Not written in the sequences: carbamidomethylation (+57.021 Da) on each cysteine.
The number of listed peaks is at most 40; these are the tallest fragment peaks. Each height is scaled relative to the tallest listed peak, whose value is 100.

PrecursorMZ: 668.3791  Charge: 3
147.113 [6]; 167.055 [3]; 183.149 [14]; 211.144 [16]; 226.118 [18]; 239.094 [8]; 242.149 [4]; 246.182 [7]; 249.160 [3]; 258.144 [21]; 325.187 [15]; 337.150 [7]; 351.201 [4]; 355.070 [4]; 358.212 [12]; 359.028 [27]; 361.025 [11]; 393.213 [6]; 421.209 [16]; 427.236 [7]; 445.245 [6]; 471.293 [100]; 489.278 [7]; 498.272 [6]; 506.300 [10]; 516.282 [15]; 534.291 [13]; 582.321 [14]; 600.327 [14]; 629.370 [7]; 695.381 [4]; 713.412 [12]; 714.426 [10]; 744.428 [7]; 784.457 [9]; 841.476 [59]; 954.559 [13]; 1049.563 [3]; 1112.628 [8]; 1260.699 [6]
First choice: SGLYLPLFSAIGALEPQVK, almost certain
Modified residues: none; Chemical formula: C95H151N21O26; Calculated monoisotopic mass: 2002.1139 Da; Precursor error: +0.8 ppm; Explained intensity: 76%; Bond coverage: 12 of 18; Protein match: Lytic murein transglycosylase (B9G79_12350, A0A1Z3NA02); Precursor neutral mass: 2002.115 Da
Marked peaks:
147.113 → y_1
246.182 → y_2
471.293 → y_4
713.412 → y_6
784.457 → y_7
841.476 → y_8
954.559 → y_9
1112.628 → y_11
258.144 → b_3
421.209 → b_4
534.291 → b_5
744.428 → b_7
1049.563 → b_10
582.321 → y_5-18
516.282 → b_5-18
393.213 → a_4
506.300 → a_5
183.149 → int. LP-28
211.144 → int. LP
226.118 → int. PQ
242.149 → int. AIG
325.187 → int. PQV
358.212 → int. PLF
445.245 → int. PLFS

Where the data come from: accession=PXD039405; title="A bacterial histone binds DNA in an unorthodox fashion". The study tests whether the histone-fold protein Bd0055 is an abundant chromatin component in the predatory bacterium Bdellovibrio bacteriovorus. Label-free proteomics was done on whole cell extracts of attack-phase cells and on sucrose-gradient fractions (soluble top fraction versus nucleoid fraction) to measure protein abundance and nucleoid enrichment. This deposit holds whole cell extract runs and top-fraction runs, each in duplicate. Conditions of this sample: organism: Bdellovibrio bacteriovorus; material: cells; extract: whole cell extract; method: Q Exactive, HCD, 120 min gradient. The digestion used trypsin. The fragments were produced by HCD.